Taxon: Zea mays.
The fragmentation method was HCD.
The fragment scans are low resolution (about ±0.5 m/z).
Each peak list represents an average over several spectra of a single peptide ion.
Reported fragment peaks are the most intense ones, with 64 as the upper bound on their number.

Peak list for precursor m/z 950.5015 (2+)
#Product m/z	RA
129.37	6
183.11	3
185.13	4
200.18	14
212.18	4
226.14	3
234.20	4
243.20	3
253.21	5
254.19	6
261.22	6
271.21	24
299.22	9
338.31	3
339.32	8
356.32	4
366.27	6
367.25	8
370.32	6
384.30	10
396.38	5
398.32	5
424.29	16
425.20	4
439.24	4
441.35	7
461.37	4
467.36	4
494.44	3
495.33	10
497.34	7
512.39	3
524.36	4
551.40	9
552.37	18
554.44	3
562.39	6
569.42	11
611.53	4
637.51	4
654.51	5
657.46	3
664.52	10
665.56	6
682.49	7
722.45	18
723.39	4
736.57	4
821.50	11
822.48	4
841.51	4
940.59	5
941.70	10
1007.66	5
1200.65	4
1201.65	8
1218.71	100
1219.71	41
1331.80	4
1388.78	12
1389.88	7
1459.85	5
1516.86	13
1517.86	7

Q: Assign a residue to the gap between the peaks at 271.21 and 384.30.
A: Subtraction gives 113.09, which matches the residue mass of leucine or isoleucine (L/I) (113.08).

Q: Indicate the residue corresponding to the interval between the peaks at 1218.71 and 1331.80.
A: Here the gap is 113.09, a match for leucine or isoleucine (L/I) with its residue mass of 113.08.

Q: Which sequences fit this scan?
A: QAALGAGIPNSVVC(cam)TTVNK
Probability correct: 99%

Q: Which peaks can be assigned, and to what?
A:
b(2)-NH3: 183.11
b(2): 200.18
b(3)-H2O: 253.21
b(3)-NH3: 254.19
y(2): 261.22
b(3): 271.21
a(4): 356.32
b(4)-H2O: 366.27
b(4)-NH3: 367.25
b(4): 384.30
b(5)-NH3: 424.29
b(5)-NH3 13C: 425.20
b(5): 441.35
y(4): 461.37
b(6)-H2O: 494.44
b(6)-NH3: 495.33
b(6): 512.39
b(7)-H2O: 551.40
b(7)-NH3: 552.37
y(5): 562.39
b(7): 569.42
a(8): 654.51
y(12)-H2O 2+: 657.46
b(8)-H2O: 664.52
b(8): 682.49
y(6): 722.45
y(6) 13C: 723.39
y(7): 821.50
y(7) 13C: 822.48
p-H2O 2+: 941.70
y(9): 1007.66
y(11)-H2O: 1200.65
y(11)-NH3: 1201.65
y(11): 1218.71
y(11) 13C: 1219.71
y(12): 1331.80
y(13): 1388.78
y(13) 13C: 1389.88
y(14): 1459.85
y(15): 1516.86
y(15) 13C: 1517.86

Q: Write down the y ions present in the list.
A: y2, y4, y5, y6, y7, y9, y11, y12, y13, y14 and y15.

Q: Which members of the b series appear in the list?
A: b2, b3, b4, b5, b6, b7 and b8.

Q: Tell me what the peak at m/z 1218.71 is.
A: The peak at m/z 1218.71 is y(11): the last 11 residues (PNSVVCTTVNK), charge 1+.